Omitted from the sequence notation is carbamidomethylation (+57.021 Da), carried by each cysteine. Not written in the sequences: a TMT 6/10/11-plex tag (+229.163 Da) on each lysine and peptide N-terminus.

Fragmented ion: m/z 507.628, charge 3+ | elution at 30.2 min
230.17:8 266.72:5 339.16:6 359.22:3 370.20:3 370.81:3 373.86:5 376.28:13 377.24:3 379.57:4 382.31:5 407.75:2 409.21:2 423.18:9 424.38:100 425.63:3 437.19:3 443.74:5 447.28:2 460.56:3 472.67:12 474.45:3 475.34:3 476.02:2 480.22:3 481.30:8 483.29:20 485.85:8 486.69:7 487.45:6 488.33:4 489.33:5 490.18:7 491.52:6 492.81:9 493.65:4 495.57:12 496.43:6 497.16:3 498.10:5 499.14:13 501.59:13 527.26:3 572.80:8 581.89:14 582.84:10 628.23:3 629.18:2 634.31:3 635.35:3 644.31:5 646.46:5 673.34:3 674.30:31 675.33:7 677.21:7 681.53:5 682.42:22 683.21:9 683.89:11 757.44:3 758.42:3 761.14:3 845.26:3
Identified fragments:
376.28 → y1
424.38 → y5++
581.89 → y8++
674.30 → b4
495.57 → b7++
501.59 → parent-H2O+++
377.24 → y1 isotope
675.33 → b4 isotope
Proposed peptide: ETVDSVERK
Conf.: 99%
Formula: C59[13C]8H115N15[15N]2O22
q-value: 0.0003
From protein: Laminin subunit beta-1 (LAMB1, P07942)
Residues: 1218-1226
Protein's organism: Homo sapiens
Observed mass: 1519.862 Da

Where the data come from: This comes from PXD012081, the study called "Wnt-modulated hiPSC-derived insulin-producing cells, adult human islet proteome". The origin of the sample is Homo sapiens. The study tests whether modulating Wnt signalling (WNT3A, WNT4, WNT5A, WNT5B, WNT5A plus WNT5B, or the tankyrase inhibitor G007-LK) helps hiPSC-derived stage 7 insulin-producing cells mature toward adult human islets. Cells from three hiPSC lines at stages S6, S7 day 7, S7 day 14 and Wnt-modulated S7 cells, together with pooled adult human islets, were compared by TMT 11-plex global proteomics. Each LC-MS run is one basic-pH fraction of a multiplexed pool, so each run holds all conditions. Recorded for this sample: run type: fraction series; material: hiPSC-derived pancreatic endocrine cells and adult pancreatic islets (mixed in TMT pool); extract: basic pH reversed-phase peptide fraction. The sample was digested using trypsin. The fragmentation method was CID, and the measurements were made on Orbitrap Fusion. Fragments were measured at unit resolution, so match them within 0.5 m/z.